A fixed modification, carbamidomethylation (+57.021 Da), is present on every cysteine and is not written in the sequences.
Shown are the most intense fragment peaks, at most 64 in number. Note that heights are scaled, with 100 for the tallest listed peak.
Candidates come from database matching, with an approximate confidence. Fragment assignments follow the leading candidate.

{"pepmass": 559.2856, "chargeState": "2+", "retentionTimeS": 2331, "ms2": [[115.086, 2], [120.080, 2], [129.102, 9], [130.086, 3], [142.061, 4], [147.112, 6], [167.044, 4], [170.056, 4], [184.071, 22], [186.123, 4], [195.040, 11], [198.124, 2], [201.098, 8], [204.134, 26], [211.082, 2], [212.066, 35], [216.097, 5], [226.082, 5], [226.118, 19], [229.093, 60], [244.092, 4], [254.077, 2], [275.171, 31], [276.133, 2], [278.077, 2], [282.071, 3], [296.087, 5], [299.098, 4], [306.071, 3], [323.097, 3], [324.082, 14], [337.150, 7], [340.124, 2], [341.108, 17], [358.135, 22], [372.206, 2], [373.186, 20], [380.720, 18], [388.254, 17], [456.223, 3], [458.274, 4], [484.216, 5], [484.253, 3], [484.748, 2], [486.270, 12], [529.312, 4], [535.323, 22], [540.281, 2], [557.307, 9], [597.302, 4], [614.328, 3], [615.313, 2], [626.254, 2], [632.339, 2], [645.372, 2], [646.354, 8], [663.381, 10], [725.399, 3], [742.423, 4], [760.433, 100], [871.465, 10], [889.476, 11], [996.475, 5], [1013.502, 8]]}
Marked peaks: 147.112 -> y1; 204.134 -> y2; 275.171 -> y3; 388.254 -> y4; 535.323 -> y5; 663.381 -> y6; 760.433 -> y7; 380.720 -> y7++; 889.476 -> y8; 229.093 -> b2; 358.135 -> b3; 129.102 -> y1-H2O; 130.086 -> y1-NH3; 186.123 -> y2-H2O; 646.354 -> y6-NH3; 372.206 -> y7-NH3++; 871.465 -> y8-H2O; 211.082 -> b2-H2O; 212.066 -> b2-NH3; 340.124 -> b3-H2O; 341.108 -> b3-NH3; 201.098 -> a2; 198.124 -> internal PQ-CO; 216.097 -> internal NE-CO; 226.082 -> internal NE-H2O; 226.118 -> internal PQ; 244.092 -> internal NE; 276.133 -> internal QF; 373.186 -> internal PQF; 486.270 -> internal PQFL; 557.307 -> internal PQFLA; 614.328 -> internal PQFLAG; 120.080 -> imm F
Best candidate: NNEPQFLAGK
Certainty: 0.99
Chemical formula: C49H76N14O16
Theoretical neutral mass: 1116.5564 Da
Matched intensity: 78%
Bond coverage: 8 of 9
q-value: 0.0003
Observed mass: 1116.557 Da
Residues whose order the peaks leave open: none

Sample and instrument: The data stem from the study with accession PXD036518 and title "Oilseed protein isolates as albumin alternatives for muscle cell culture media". Sample conditions: organism: Brassica napus; material: rapeseed protein isolate; extract: alkaline extraction, acid precipitation, soluble at pH 7.2, ultrafiltration 3 kDa. The proteins underwent trypsin digestion. Recorded with HCD fragmentation (instrument: Orbitrap Exploris 480).